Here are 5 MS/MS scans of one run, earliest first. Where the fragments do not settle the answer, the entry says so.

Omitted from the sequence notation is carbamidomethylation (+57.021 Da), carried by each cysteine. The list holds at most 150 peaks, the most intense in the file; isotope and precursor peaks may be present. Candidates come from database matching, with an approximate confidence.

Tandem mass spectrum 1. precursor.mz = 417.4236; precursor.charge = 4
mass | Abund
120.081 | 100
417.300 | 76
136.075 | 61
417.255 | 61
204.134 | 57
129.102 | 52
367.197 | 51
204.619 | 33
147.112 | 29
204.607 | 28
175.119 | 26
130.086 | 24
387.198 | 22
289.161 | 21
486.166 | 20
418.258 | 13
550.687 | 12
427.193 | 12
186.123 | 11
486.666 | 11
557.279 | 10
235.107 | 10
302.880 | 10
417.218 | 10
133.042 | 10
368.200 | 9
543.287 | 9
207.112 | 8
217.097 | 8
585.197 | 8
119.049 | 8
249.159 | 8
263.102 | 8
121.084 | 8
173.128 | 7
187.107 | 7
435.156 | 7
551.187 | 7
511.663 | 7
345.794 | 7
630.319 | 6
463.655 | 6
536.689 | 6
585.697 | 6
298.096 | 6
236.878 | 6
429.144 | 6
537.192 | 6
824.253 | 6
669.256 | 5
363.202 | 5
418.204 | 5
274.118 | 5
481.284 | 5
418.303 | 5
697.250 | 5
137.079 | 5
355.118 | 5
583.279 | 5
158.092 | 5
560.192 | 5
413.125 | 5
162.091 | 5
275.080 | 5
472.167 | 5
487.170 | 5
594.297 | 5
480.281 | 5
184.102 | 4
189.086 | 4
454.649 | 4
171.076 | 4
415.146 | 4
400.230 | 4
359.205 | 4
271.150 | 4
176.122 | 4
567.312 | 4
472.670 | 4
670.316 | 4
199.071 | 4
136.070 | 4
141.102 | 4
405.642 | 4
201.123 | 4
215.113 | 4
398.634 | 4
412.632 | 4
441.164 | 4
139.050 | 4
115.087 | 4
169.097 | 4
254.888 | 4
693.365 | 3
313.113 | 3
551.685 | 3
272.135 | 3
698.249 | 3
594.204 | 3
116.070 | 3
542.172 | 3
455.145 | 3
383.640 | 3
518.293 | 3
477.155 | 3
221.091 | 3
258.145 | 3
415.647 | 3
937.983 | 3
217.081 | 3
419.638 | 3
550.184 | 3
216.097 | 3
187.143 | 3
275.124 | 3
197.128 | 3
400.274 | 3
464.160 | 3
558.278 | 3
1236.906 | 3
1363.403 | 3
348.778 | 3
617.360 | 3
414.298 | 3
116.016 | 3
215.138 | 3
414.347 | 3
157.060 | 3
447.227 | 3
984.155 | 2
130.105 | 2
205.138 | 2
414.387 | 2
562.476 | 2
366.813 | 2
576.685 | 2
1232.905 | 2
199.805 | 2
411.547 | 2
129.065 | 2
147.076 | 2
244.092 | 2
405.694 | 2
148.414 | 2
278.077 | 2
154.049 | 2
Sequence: FDCHHCNESLYGK
Confidence: 99%
Alternatives: none close
Modifications: only the fixed ones
Error: -0.7 ppm
Precursor neutral mass: 1665.665 Da
Order not shown by the fragments: F1-D2, C3-H4
Peak identities: 147.112 y1, 204.134 y2, 367.197 y3, 184.102 y3++, 480.281 y4, 567.312 y5, 263.102 b2, 560.192 b4, 697.250 b5, 429.144 b6++, 486.166 b7++, 550.687 b8++, 594.204 b9++, 129.102 y1-H2O, 130.086 y1-NH3, 186.123 y2-H2O, 187.107 y2-NH3, 477.155 b7-H2O++, 585.197 b9-H2O++, 235.107 a2, 669.256 a5, 173.128 int. SL-CO, 189.086 int. ES-CO, 199.071 int. ES-H2O, 201.123 int. SL, 216.097 int. NE-CO, 217.081 int. ES, 221.091 int. YG, 244.092 int. NE, 275.080 int. CN, 275.124 int. HH, 298.096 int. CH, 413.125 int. DCH, 435.156 int. CHH, 550.184 int. DCHH, 120.081 Imm-F, 133.042 Imm-C(cam), 136.075 Imm-Y, 121.084 Imm-F isotope, 130.105 y1-H2O isotope, 137.079 Imm-Y isotope, 205.138 y2 isotope, 368.200 y3 isotope, 486.666 b7++ isotope, 487.170 b7++ 2nd isotope, 551.187 b8++ isotope, 551.685 b8++ 2nd isotope, 585.697 b9-H2O++ isotope, 698.249 b5 isotope

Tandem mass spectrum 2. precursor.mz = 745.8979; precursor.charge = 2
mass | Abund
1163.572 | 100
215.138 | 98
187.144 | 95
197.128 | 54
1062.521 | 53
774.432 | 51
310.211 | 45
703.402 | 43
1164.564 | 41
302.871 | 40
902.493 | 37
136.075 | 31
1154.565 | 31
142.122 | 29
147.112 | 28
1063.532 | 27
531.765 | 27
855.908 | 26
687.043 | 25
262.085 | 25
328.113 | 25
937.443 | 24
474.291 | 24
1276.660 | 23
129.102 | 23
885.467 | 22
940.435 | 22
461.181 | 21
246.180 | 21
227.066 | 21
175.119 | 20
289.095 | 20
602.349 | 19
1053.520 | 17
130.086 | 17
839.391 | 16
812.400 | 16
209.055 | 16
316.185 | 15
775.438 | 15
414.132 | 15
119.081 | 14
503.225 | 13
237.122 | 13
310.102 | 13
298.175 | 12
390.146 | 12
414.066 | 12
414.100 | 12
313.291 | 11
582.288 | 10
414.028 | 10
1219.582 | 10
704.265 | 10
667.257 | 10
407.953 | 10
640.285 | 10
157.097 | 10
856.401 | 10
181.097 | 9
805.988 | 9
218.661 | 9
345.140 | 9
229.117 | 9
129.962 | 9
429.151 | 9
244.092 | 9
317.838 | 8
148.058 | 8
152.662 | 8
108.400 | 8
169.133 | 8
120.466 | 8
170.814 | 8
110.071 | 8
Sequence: ITITCQATQDIVK
Confidence: 99%
Alternatives: none close
Modifications: only the fixed ones
Error: +0.1 ppm
Precursor neutral mass: 1489.781 Da
Order not shown by the fragments: I1-T2, D10-I11
Peak identities: 147.112 y1, 246.180 y2, 474.291 y4, 602.349 y5, 703.402 y6, 774.432 y7, 902.493 y8, 1062.521 y9, 531.765 y9++, 1163.572 y10, 582.288 y10++, 1276.660 y11, 215.138 b2, 129.102 y1-H2O, 130.086 y1-NH3, 885.467 y8-NH3, 197.128 b2-H2O, 310.211 b3-H2O, 187.144 a2, 229.117 int. DI, 244.092 int. QD, 262.085 int. TC, 289.095 int. CQ, 298.175 int. TIT-H2O, 316.185 int. TIT, 345.140 int. TQD, 390.146 int. TCQ, 461.181 int. TCQA, 503.225 int. ITCQ, 775.438 y7 isotope, 1063.532 y9 isotope

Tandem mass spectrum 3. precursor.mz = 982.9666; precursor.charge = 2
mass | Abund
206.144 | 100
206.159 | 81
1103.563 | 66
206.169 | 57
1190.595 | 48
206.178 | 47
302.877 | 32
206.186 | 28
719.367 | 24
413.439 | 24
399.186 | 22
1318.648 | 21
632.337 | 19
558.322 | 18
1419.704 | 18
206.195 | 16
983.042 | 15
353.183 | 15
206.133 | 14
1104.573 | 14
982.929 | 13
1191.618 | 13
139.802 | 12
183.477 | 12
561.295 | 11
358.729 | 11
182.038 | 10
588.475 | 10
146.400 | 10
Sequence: [+42.0106]-DIQM[+15.9949]TQSPSSLSASLGER
Confidence: 90%
Alternatives: none close
Modifications: acetylation on the N-terminus and oxidation on M4
Error: +1.5 ppm
Precursor neutral mass: 1963.919 Da
Order not shown by the fragments: D1-Q3, P8-L11, S14-R18
Peak identities: 561.295 y5, 632.337 y6, 719.367 y7, 1103.563 y11, 1190.595 y12, 1318.648 y13, 1419.704 y14, 399.186 b3, 1104.573 y11 isotope

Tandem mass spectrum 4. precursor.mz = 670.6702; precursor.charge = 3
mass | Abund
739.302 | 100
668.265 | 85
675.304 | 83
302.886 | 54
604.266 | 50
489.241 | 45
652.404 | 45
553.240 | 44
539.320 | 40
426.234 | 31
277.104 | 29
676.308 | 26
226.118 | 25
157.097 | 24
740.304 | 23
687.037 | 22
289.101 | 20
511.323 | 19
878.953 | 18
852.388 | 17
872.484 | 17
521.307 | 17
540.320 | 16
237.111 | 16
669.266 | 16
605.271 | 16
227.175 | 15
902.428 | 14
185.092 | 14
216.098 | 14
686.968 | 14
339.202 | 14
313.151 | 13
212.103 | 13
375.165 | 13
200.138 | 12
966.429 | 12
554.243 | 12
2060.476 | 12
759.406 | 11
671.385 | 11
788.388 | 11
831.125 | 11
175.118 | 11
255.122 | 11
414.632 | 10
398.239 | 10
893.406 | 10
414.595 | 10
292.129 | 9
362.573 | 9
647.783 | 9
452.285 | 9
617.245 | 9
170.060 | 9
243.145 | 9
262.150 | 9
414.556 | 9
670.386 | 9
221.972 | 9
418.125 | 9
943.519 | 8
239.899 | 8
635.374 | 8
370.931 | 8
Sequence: SPQLLIYGATNLADGM[+15.9949]SSR
Confidence: 99%
Alternatives: none close
Modifications: oxidation on M16
Error: -0.0 ppm
Precursor neutral mass: 2008.989 Da
Order not shown by the fragments: S1-P2, Y7-G8, G15-S17
Peak identities: 175.118 y1, 262.150 y2, 553.240 y5, 668.265 y6, 739.302 y7, 852.388 y8, 966.429 y9, 185.092 b2, 313.151 b3, 426.234 b4, 539.320 b5, 652.404 b6, 872.484 b8, 943.519 b9, 489.241 y5-CH4SO, 604.266 y6-CH4SO, 675.304 y7-CH4SO, 788.388 y8-CH4SO, 902.428 y9-CH4SO, 521.307 b5-H2O, 635.374 b6-NH3, 157.097 a2, 398.239 a4, 511.323 a5, 216.098 int. TN, 226.118 int. PQ, 227.175 int. LL, 292.129 int. YGA, 339.202 int. PQL, 452.285 int. PQLL, 540.320 b5 isotope, 554.243 y5 isotope, 605.271 y6-CH4SO isotope, 669.266 y6 isotope, 676.308 y7-CH4SO isotope, 740.304 y7 isotope

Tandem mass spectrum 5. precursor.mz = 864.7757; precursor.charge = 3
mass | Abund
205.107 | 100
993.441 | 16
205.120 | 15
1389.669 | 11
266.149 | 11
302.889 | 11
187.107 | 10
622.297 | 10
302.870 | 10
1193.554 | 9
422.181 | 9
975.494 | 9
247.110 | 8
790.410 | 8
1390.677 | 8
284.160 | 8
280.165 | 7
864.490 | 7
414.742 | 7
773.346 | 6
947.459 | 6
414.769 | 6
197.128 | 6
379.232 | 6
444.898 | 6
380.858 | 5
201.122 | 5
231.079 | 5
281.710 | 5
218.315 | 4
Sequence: no peptide assigned
Precursor neutral mass: 2591.305 Da

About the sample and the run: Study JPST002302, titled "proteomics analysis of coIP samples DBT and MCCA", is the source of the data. Organism(s): Mus musculus. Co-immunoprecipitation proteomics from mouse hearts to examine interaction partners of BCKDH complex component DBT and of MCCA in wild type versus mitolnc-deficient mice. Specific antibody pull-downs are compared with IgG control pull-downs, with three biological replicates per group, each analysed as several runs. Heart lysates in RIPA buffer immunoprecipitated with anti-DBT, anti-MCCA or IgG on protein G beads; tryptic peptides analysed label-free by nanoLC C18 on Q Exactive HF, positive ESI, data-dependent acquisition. Sample conditions: genotype: wild type; treatment: IgG control pull-down. The peptides come from proteins digested with trypsin. Method used for fragmentation: HCD.